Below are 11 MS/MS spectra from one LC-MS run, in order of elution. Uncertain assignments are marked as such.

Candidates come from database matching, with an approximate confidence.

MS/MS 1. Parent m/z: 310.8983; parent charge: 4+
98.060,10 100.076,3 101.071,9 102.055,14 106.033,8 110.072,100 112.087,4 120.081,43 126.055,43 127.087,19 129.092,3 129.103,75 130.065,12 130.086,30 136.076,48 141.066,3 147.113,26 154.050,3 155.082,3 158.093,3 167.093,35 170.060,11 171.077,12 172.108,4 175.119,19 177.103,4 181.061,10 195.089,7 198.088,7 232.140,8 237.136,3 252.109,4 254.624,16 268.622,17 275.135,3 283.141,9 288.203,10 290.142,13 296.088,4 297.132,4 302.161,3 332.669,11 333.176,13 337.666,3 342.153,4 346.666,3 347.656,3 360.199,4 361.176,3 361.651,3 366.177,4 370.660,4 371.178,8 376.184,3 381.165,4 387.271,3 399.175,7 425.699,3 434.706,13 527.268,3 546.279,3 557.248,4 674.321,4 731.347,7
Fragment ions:
- 147.113: y1+
- 333.176: y3+
- 167.093: y3++
- 674.321: y5+
- 337.666: y5++
- 731.347: y6+
- 366.177: y6++
- 434.706: y7++
- 290.142: y7+++
- 371.178: y10+++
- 129.103: y1-H2O+
- 130.086: y1-NH3+
- 425.699: y7-H2O++
- 102.055: a1+
- 195.089: int HG
- 237.136: int VH
- 252.109: int H[Carbamidomethyl]G
- 399.175: int GFH[Carbamidomethyl]
- 110.072: immonium H
- 120.081: immonium F
Assignment: ESGVHGFH[Carbamidomethyl]GEK
Conf.: medium
Observed mass: 1239.564 Da

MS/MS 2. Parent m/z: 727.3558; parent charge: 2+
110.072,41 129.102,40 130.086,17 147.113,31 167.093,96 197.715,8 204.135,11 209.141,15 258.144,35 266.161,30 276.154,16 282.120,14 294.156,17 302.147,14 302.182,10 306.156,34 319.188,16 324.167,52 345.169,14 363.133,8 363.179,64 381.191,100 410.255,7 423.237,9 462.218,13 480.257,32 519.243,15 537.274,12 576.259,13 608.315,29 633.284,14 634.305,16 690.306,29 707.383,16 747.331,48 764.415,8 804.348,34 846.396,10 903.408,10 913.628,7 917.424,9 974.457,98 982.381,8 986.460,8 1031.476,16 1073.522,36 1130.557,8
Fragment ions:
- 147.113: y1+
- 276.154: y2+
- 462.218: y4+
- 519.243: y5+
- 576.259: y6+
- 633.284: y7+
- 690.306: y8+
- 747.331: y9+
- 846.396: y10+
- 917.424: y11+
- 974.457: y12+
- 1073.522: y13+
- 634.305: y14++
- 381.191: b3+
- 480.257: b4+
- 537.274: b5+
- 608.315: b6+
- 707.383: b7+
- 764.415: b8+
- 129.102: y1-H2O+
- 130.086: y1-NH3+
- 258.144: y2-H2O+
- 363.179: b3-H2O+
- 266.161: int H[Carbamidomethyl]V-CO
- 282.120: int SH[Carbamidomethyl]
- 294.156: int H[Carbamidomethyl]V
- 110.072: immonium H
Assignment: VSH[Carbamidomethyl]VGAVGGGGGGEEK
Conf.: low
Other candidates: [Carbamidomethyl]-VSHVGAVGGGGGGEEK (very low)
The peaks do not settle the modification site.
Observed mass: 1452.697 Da

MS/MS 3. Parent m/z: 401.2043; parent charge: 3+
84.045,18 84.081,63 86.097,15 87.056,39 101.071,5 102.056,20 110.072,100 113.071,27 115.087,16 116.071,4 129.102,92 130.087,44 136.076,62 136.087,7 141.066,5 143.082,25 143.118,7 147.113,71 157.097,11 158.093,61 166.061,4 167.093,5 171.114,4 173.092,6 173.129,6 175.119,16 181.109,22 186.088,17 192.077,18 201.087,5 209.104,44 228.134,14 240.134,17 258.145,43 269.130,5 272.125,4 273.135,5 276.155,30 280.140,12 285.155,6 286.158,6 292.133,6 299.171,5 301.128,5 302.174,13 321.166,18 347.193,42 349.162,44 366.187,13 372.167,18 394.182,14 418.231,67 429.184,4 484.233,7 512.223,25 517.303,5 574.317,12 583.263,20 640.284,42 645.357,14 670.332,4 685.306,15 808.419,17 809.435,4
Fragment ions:
- 147.113: y1+
- 276.155: y2+
- 347.193: y3+
- 418.231: y4+
- 517.303: y5+
- 574.317: y6+
- 645.357: y7+
- 808.419: y8+
- 186.088: b2+
- 394.182: b4+
- 685.306: b7+
- 129.102: y1-H2O+
- 130.087: y1-NH3+
- 258.145: y2-H2O+
- 87.056: a1+
- 158.093: a2+
- 366.187: a4+
- 115.087: int AA-CO
- 143.082: int AA
- 143.118: int VA-CO
- 157.097: int GV
- 171.114: int VA
- 173.092: int AE-CO
- 181.109: int AH-CO
- 201.087: int AE
- 209.104: int AH
- 228.134: int AGV
- 272.125: int AAE
- 273.135: int HY-CO
- 280.140: int AAH
- 299.171: int AGVA
- 301.128: int HY
- 372.167: int AHY
- 84.045: immonium E-H2O
- 84.081: immonium K-NH3
- 102.056: immonium E
- 110.072: immonium H
- 136.076: immonium Y
Assignment: [Carbamidomethyl]-GAAHYAGVAAEK
Conf.: medium
Other candidates: GAAH[Carbamidomethyl]YAGVAAEK (very low)
The peaks do not settle the modification site.
Observed mass: 1200.591 Da

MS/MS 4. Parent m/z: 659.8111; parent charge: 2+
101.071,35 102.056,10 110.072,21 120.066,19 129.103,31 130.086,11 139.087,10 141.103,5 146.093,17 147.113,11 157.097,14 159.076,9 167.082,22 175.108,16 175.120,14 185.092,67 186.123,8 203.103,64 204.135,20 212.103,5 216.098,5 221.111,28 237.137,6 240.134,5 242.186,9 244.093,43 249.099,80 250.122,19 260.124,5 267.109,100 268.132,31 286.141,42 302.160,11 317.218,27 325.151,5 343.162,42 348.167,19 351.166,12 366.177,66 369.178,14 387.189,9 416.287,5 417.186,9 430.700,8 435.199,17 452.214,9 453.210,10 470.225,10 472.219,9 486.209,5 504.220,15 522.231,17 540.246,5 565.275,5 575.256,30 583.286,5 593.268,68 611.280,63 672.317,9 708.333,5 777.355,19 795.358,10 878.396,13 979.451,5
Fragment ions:
- 120.066: y1+
- 221.111: y2+
- 267.109: b2+
- 366.177: b3+
- 453.210: b4+
- 540.246: b5+
- 611.280: b6+
- 708.333: b7+
- 795.358: b8+
- 203.103: y2-H2O+
- 249.099: b2-H2O+
- 348.167: b3-H2O+
- 435.199: b4-H2O+
- 522.231: b5-H2O+
- 593.268: b6-H2O+
- 777.355: b8-H2O+
- 878.396: b9-H2O+
- 979.451: b10-H2O+
- 102.056: a1+
- 583.286: a6+
- 157.097: int PS-CO
- 159.076: int SA
- 167.082: int PS-H2O
- 185.092: int PS
- 237.137: int HV
- 268.132: int PST-H2O
- 286.141: int PST
- 343.162: int SSAP
- 387.189: int PSTT
- 110.072: immonium H
Assignment: EHVSSAPSTTTTT
Conf.: high
PTMs: none
Formula: C53H87N15O24
Precursor mass error: +2.1 ppm
Observed mass: 1317.608 Da

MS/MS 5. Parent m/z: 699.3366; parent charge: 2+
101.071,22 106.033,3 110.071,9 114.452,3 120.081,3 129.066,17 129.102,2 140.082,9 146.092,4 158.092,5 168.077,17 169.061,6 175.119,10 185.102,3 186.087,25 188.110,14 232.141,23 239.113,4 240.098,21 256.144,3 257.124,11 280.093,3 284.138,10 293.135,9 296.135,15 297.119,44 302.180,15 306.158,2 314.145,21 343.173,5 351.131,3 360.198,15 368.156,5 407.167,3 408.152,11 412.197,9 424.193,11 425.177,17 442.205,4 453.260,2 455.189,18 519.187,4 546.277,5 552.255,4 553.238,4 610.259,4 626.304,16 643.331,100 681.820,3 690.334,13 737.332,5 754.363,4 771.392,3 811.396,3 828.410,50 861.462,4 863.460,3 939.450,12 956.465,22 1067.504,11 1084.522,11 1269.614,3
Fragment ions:
- 175.119: y1+
- 232.141: y2+
- 360.198: y3+
- 546.277: y4+
- 643.331: y5+
- 771.392: y6+
- 828.410: y7+
- 956.465: y8+
- 1084.522: y9+
- 1269.614: y11+
- 186.087: b2+
- 314.145: b3+
- 442.205: b4+
- 343.173: y3-NH3+
- 626.304: y5-NH3+
- 754.363: y6-NH3+
- 939.450: y8-NH3+
- 1067.504: y9-NH3+
- 168.077: b2-H2O+
- 169.061: b2-NH3+
- 296.135: b3-H2O+
- 297.119: b3-NH3+
- 424.193: b4-H2O+
- 425.177: b4-NH3+
- 552.255: b5-H2O+
- 553.238: b5-NH3+
- 610.259: b6-NH3+
- 737.332: b7-H2O+
- 101.071: a1+
- 158.092: a2+
- 690.334: prec-H2O++
- 256.144: int PW-CO
- 257.124: int QQ
- 284.138: int PW
- 412.197: int QPW
Assignment: QGQQQGQPWQGR
Conf.: high
PTMs: none
Formula: C58H88N22O19
Precursor mass error: -0.7 ppm
Observed mass: 1396.659 Da

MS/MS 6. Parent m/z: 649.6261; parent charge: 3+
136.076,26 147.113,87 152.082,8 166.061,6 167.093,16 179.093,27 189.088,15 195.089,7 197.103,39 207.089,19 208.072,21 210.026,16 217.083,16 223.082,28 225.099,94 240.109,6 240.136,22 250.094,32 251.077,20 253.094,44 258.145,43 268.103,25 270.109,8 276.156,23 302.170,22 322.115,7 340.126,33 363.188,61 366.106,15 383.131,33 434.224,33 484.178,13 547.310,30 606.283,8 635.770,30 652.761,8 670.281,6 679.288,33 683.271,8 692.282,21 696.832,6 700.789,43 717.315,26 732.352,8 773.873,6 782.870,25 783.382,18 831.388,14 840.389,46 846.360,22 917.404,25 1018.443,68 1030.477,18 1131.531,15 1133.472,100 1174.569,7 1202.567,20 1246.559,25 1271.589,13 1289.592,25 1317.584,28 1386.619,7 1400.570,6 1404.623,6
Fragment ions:
- 147.113: y1+
- 276.156: y2+
- 363.188: y3+
- 434.224: y4+
- 547.310: y5+
- 696.832: y13++
- 732.352: y14++
- 782.870: y15++
- 840.389: y16++
- 606.283: y17+++
- 268.103: b2+
- 383.131: b3+
- 484.178: b4+
- 1400.570: b13+
- 700.789: b13++
- 258.145: y2-H2O+
- 773.873: y15-H2O++
- 831.388: y16-H2O++
- 250.094: b2-H2O+
- 692.282: b13-NH3++
- 240.109: a2+
Assignment: [Carbamyl]-SHDTAESTREGADIASEK
Conf.: fairly high
PTMs: carbamylation on the N-terminus
Formula: C76H123N25O35
Precursor mass error: -2.5 ppm
Observed mass: 1945.856 Da

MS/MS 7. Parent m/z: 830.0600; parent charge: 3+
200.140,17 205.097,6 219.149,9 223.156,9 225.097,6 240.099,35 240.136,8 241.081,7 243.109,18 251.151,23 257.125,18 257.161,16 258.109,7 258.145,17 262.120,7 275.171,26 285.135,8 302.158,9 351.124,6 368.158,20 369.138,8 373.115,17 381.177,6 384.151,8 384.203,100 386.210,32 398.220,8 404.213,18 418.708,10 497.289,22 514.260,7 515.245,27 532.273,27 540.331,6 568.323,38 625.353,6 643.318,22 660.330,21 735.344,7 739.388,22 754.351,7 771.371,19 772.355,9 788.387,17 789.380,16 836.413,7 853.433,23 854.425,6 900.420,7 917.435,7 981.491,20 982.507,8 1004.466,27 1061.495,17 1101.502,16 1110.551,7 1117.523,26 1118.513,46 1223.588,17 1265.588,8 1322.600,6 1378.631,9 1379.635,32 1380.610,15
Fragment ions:
- 275.171: y2+
- 404.213: y3+
- 532.273: y4+
- 660.330: y5+
- 789.380: y6+
- 917.435: y7+
- 1004.466: y8+
- 1061.495: y9+
- 1118.513: y10+
- 1265.588: y11+
- 1322.600: y12+
- 1379.635: y13+
- 754.351: y14++
- 384.203: b3+
- 497.289: b4+
- 568.323: b5+
- 625.353: b6+
- 739.388: b7+
- 853.433: b8+
- 981.491: b9+
- 1223.588: b12+
- 257.161: y2-H2O+
- 258.145: y2-NH3+
- 386.210: y3-H2O+
- 514.260: y4-H2O+
- 515.245: y4-NH3+
- 771.371: y6-H2O+
- 772.355: y6-NH3+
- 900.420: y7-NH3+
- 1101.502: y10-NH3+
- 836.413: b8-NH3+
- 418.708: b8-NH3++
- 219.149: a2+
- 540.331: a5+
- 205.097: int GF
- 223.156: int HL-CO
- 243.109: int NQ
- 251.151: int HL
- 257.125: int QQ
- 258.109: int QQ[Deamidated]
- 262.120: int GGF
- 285.135: int FH
- 398.220: int FHL
Assignment: VFHLAGNNQQGGFGGSQQ[Deamidated]QQEQK
Conf.: low
Other candidates: VFHLAGNNQQGGFGGSQ[Deamidated]QQQEQK (low); VFHLAGNNQQGGFGGSQQQ[Deamidated]QEQK (very low)
The peaks do not settle the modification site.
Observed mass: 2487.158 Da

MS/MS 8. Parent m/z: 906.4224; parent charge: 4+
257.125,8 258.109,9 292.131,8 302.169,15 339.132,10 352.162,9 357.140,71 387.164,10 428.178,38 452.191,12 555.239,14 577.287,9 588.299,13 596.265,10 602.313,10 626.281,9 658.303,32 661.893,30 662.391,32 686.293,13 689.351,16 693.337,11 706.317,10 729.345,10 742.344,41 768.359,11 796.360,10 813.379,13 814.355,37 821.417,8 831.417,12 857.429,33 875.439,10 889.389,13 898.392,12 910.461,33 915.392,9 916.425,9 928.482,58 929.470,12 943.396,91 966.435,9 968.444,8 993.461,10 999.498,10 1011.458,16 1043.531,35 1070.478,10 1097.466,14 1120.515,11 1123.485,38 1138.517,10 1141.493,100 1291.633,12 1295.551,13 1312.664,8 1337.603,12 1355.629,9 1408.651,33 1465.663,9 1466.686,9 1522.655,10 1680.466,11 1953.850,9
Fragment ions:
- 602.313: y6+
- 875.439: y9+
- 1043.531: y11+
- 1291.633: y29++
- 292.131: b3+
- 686.293: b7+
- 814.355: b8+
- 943.396: b9+
- 1141.493: b11+
- 1295.551: b13+
- 1408.651: b14+
- 1465.663: b15+
- 1953.850: b21+
- 857.429: y9-H2O+
- 928.482: y10-H2O+
- 929.470: y10-NH3+
- 1355.629: y15-H2O+
- 1070.478: y24-NH3++
- 1123.485: b11-H2O+
- 968.444: b21-H2O++
- 915.392: a9+
- 258.109: int QE
- 357.140: int PSGD
- 428.178: int PSGDA
- 452.191: int EGHQ
- 555.239: int PTPSGD
Assignment: AYGAEGHQEPTPGLGGGSTDAPTPSGDAPAATTTDAKAP picked at isotope +1
Conf.: fairly high
PTMs: none
Formula: C152H233N43O60
Observed mass: 3621.660 Da (M+1 peak)

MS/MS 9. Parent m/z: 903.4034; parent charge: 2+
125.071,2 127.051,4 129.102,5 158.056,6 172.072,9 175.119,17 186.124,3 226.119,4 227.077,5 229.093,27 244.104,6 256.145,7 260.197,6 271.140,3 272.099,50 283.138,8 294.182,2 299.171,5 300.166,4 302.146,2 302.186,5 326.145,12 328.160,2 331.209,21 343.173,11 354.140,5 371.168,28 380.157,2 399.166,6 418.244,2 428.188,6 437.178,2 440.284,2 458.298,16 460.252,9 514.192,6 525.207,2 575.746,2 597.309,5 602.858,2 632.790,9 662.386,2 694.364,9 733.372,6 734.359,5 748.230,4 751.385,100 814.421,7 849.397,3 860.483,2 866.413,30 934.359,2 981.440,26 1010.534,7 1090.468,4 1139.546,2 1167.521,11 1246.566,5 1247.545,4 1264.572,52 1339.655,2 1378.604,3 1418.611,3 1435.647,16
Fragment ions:
- 175.119: y1+
- 331.209: y3+
- 460.252: y4+
- 597.309: y5+
- 694.364: y6+
- 751.385: y7+
- 866.413: y8+
- 981.440: y9+
- 1167.521: y10+
- 1264.572: y11+
- 632.790: y11++
- 1378.604: y12+
- 1435.647: y13+
- 158.056: b2+
- 272.099: b3+
- 371.168: b4+
- 428.188: b5+
- 733.372: y7-H2O+
- 734.359: y7-NH3+
- 575.746: y10-NH3++
- 1246.566: y11-H2O+
- 1247.545: y11-NH3+
- 1418.611: y13-NH3+
- 354.140: b4-NH3+
- 525.207: b6-NH3+
- 244.104: a3+
- 343.173: a4+
- 172.072: int GN
- 271.140: int GNV
- 328.160: int GNVG
- 399.166: int PWD
- 514.192: int PWDD
Assignment: [Carbamyl]-GGNVGNPWDDGPHEGVR
Conf.: fairly high
PTMs: carbamylation on the N-terminus
Formula: C75H108N26O27
Precursor mass error: +2.5 ppm
Observed mass: 1804.792 Da

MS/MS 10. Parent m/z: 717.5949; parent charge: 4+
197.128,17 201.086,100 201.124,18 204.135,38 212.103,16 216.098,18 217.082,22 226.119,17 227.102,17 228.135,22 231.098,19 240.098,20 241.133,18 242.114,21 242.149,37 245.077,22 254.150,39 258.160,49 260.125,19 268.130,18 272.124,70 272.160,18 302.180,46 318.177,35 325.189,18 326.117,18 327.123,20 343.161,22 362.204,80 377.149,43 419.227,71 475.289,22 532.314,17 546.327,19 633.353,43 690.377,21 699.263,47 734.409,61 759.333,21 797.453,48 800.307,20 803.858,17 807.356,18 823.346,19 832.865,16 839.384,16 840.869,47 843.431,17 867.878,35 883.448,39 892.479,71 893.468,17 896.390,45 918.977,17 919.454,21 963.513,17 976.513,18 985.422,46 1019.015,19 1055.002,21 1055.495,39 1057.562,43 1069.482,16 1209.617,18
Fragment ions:
- 362.204: y3+
- 475.289: y4+
- 546.327: y5+
- 633.353: y6+
- 734.409: y7+
- 892.479: y9+
- 963.513: y10+
- 245.077: b2+
- 699.263: b6+
- 800.307: b7+
- 985.422: b8+
- 896.390: b15++
- 759.333: b13-NH3++
- 823.346: b14-H2O++
- 217.082: a2+
- 242.114: int SAT-H2O
- 254.150: int LAS-H2O
- 260.125: int SAT
- 272.160: int LAS
Assignment: DESTHETK[Carbamidomethyl]PSTYTEQLASATSAITNK
Conf.: very low
Observed mass: 2866.350 Da

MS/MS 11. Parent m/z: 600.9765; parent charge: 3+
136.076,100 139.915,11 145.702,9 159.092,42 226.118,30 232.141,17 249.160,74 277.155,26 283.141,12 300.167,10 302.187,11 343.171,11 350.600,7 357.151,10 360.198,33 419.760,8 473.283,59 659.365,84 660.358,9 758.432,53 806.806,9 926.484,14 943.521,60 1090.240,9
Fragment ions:
- 232.141: y2+
- 360.198: y3+
- 473.283: y4+
- 659.365: y5+
- 758.432: y6+
- 943.521: y8+
- 277.155: b2+
- 343.171: y3-NH3+
- 926.484: y8-NH3+
- 249.160: a2+
- 226.118: int PQ
- 283.141: int PQG
- 357.151: int AGNN
- 136.076: immonium Y
- 159.092: immonium W
Assignment: YLAGNNPQGQVWLQGR
Conf.: fairly high
PTMs: none
Formula: C80H121N25O23
Precursor mass error: +0.5 ppm
Observed mass: 1799.908 Da

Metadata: Source organism: Arabidopsis thaliana. Conditions of this sample: strain: Col-0; genotype: wild type; extract: heat-stable protein fraction. Digestion of the proteins employed trypsin. The peptide ions were fragmented by HCD; the mass spectrometer was Q Exactive HF.